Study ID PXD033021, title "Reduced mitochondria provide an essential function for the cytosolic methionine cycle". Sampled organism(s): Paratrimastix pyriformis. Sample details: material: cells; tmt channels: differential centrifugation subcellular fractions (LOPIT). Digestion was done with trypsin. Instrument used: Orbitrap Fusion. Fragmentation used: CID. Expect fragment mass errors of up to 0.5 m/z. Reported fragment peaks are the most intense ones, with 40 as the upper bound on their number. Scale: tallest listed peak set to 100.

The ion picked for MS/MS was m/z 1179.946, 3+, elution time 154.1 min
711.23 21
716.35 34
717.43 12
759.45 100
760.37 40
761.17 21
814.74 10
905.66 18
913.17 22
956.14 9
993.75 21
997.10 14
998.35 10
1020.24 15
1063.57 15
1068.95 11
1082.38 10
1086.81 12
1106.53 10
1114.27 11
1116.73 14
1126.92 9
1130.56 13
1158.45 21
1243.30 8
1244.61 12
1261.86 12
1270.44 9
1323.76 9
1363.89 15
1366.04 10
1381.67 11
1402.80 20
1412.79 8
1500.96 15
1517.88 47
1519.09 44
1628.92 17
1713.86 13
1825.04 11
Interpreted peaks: 716.35 = y6, 1063.57 = y9 +FTV, 1323.76 = y11 +PY, 711.23 = y12 2+ +P, 1517.88 = y13 +P, 759.45 = y13 2+, 1713.86 = y15 +PV, 1116.73 = b9, 1244.61 = b10 +Q, 1628.92 = b13 +QQQ, 1825.04 = b15 +PV, 913.17 = b15 2+, 1402.80 = y12-H2O or b24-H2O 2+, 1500.96 = b12 or y13-NH3, 717.43 = y6 isotope
Peptide call: [TMT6plex]-DSEQAPTTGQQQQPVPVPPPYFTVPFPSLR
How sure: 90%
Elemental formula: C159[13C]4H246N39[15N]O48
Calculated mass: 3536.8143 Da
Intensity explained: 49%
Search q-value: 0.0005
Protein match: Peptidase A22A (PAPYR_2771, A0ABQ8UTP8)
Species: Paratrimastix pyriformis
Precursor neutral mass: 3536.816 Da